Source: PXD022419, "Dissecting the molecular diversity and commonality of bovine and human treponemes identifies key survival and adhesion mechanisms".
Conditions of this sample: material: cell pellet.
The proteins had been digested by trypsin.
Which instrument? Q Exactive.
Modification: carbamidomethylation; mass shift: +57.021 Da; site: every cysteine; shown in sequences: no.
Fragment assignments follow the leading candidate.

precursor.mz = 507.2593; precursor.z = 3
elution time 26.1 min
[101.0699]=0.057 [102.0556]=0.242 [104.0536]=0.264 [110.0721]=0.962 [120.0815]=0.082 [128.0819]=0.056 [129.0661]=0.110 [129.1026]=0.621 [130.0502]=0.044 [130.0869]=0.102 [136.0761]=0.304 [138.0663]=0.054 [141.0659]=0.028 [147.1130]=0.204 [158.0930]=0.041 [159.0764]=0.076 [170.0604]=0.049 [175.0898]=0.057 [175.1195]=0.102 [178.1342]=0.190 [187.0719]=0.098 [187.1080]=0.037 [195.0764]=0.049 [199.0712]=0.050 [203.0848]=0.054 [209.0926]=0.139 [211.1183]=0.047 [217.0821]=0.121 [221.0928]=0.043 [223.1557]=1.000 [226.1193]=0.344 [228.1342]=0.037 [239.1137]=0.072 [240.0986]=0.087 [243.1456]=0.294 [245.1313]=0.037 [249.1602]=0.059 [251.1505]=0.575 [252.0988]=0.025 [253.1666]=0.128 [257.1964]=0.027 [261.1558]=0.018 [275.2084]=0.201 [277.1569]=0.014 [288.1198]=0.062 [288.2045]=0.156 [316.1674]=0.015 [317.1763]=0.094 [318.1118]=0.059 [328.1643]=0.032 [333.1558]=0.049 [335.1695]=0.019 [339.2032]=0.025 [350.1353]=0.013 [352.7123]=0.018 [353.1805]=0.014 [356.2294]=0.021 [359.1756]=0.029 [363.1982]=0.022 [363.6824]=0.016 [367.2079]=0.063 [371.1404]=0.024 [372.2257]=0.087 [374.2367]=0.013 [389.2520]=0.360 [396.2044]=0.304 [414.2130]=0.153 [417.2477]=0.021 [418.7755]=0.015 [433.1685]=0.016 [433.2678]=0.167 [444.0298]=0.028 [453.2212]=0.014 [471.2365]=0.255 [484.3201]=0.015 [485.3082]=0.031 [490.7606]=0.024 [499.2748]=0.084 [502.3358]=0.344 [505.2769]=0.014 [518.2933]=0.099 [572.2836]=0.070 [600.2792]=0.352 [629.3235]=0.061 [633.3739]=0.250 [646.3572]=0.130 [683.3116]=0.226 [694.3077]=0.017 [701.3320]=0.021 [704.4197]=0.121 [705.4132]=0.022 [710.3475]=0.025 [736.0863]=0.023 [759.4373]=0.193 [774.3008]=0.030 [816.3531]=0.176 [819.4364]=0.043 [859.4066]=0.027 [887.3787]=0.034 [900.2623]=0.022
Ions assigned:
102.0556,E immonium
104.0536,M immonium
110.0721,H immonium
129.1026,y1-H2O
130.0869,y1-NH3
136.0761,Y immonium
147.1130,y1
159.0764,int GE-CO
175.0898,int AM-CO
187.0719,int GE
199.0712,int TD-H2O
203.0848,int AM
217.0821,int TD
221.0928,int YG
223.1557,a2
228.1342,int IN
243.1456,int NK
245.1313,int MI
249.1602,int IY-CO
251.1505,b2
257.1964,y2-H2O
275.2084,y2
277.1569,int IY
288.1198,int GET
316.1674,int AMI
318.1118,int DAM
350.1353,int YGE
352.7123,y6++
356.2294,int INK
359.1756,int MIN
372.2257,y3-NH3
389.2520,y3
396.2044,b3-H2O
414.2130,b3
453.2212,b4-H2O
471.2365,b4
485.3082,y4-NH3
502.3358,y4
572.2836,a5
600.2792,b5
633.3739,y5
683.3116,b6-H2O
701.3320,b6
704.4197,y6
816.3531,b7
819.4364,y7
Peptide: HIYGETDAMINKK, probability 99%
Calculated monoisotopic mass: 1518.7501 Da
Error: +3.9 ppm
Protein: Triosephosphate isomerase (tpiA, A0AA87TG34)
Location: 99-111